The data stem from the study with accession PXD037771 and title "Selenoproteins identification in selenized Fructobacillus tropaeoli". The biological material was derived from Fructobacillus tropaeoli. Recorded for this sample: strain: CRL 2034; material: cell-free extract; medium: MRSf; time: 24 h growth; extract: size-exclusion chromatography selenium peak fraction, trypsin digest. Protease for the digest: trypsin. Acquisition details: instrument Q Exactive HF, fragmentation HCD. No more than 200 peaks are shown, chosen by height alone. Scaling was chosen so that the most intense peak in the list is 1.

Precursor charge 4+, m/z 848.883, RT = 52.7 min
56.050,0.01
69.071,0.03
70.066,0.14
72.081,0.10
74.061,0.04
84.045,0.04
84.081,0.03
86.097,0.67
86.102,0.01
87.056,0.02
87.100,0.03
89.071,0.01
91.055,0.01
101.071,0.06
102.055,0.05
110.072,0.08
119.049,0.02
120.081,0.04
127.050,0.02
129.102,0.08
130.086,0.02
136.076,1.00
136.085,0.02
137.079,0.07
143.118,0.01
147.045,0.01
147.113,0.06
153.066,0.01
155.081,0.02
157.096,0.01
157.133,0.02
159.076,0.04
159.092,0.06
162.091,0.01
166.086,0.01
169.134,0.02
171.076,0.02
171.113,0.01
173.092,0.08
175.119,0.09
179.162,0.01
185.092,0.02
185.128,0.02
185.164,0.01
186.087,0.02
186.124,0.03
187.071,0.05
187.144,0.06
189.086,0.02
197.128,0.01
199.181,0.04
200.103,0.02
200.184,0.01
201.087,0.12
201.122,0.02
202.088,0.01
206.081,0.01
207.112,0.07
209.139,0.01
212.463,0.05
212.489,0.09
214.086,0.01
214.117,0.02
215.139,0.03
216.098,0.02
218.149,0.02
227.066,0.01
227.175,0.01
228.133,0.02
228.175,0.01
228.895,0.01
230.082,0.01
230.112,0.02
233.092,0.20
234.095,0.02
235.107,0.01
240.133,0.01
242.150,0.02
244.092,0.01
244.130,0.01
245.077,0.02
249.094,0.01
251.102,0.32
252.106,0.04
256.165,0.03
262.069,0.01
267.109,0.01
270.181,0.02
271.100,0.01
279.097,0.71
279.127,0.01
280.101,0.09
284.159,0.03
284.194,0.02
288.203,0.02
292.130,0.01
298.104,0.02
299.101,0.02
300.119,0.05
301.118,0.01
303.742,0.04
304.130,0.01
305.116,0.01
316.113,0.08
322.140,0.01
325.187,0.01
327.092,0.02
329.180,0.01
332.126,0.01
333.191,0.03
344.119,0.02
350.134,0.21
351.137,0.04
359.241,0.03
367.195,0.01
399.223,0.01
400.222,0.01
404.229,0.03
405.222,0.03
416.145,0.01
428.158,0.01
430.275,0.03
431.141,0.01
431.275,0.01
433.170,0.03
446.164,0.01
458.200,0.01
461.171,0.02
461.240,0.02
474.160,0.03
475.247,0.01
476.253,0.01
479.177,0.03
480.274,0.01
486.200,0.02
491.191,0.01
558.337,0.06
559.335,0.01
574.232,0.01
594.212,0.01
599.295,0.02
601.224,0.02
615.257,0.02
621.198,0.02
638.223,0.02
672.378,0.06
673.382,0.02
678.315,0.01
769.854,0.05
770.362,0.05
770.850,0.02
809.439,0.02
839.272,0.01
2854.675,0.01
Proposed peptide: YDAEDGSFAHVM[Oxidation]TISTIPSDWDEHNGAAAIR (90%)
Modifications: oxidation on M12 | Elemental formula: C146H214N40O52S | Backbone bonds with an ion: 11 of 30 | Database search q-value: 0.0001
Peak labels: Imm-P (70.066); Imm-V (72.081); Imm-T (74.061); Imm-E-H2O (84.045); Imm-L/I (86.097); Imm-N (87.056); Imm-L/I isotope (87.100); Imm-E (102.055); Imm-H (110.072); Imm-F (120.081); Imm-Y (136.076); Imm-Y isotope (137.079); int PS-CO (157.096); int AI-CO (157.133); int DA-CO (159.076); Imm-W (159.092); int ST-H2O (171.076); int AE-CO (173.092); y1 (175.119); int PS (185.092); int AI (185.128); int DA (187.071); int TI-CO (187.144); int ST (189.086); int TI-H2O (197.128); int GAA (200.103); int AE (201.087); int IS (201.122); int AE isotope (202.088); int SF-CO (207.112); int AAA (214.117); int TI (215.139); int ED-H2O (227.066); int SF (235.107); int ED (245.077); a2 (251.102); a2 isotope (252.106); int AAI (256.165); int EH (267.109); b2 (279.097); b2 isotope (280.101); y2 (288.203); int GSF (292.130); int DAE-H2O (298.104); int PSD (300.119); int DAE (316.113); a3 (322.140); b3-H2O (332.126); b3 (350.134); b3 isotope (351.137); y3 (359.241); int STIP (399.223); y8^2+ (405.222); y4 (430.275); int DAED (431.141); y4 isotope (431.275); b4-H2O (461.171); int VM[Oxidation]TI (461.240); b4 (479.177); int PSDW (486.200); y6 (558.337); int PSDWD (601.224); y7 (672.378); y7 isotope (673.382); y14^2+ (769.854); y14^2+ isotope (770.362); y8 (809.439)